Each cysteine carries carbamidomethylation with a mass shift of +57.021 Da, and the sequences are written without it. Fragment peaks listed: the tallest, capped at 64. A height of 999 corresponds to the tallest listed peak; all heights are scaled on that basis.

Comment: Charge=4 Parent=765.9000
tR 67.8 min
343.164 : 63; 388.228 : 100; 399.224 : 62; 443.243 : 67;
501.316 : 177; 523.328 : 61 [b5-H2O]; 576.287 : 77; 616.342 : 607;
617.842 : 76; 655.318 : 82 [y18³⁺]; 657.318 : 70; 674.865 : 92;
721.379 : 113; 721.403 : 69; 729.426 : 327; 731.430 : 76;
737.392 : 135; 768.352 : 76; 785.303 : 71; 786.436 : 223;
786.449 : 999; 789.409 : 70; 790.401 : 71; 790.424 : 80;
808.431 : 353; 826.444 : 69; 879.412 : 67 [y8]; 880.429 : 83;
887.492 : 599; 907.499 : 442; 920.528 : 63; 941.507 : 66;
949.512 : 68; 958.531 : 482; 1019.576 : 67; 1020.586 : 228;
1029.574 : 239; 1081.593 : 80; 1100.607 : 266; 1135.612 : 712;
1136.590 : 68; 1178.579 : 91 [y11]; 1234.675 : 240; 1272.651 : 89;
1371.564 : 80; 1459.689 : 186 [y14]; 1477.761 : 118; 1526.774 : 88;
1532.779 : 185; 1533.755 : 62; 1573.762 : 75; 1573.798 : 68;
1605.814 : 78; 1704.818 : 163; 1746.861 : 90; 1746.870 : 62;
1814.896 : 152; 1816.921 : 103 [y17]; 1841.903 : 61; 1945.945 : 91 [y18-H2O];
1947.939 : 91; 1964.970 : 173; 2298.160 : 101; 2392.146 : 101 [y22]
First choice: QSLVLKPETTFIMISGHADIDSAVSCLK
Posterior probability: 0.60
Other possibilities: other (prob. 0.40)

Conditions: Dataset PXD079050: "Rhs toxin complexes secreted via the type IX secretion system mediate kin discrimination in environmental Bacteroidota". The biological material was derived from Chryseobacterium nematophagum. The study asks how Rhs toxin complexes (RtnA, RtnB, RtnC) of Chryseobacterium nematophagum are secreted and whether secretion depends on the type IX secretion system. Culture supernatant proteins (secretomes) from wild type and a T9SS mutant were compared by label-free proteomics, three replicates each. The sample: material: culture supernatant (secreted proteins); time: overnight culture; extract: TCA precipitation. The proteins had been digested by trypsin. Run on timsTOF HT.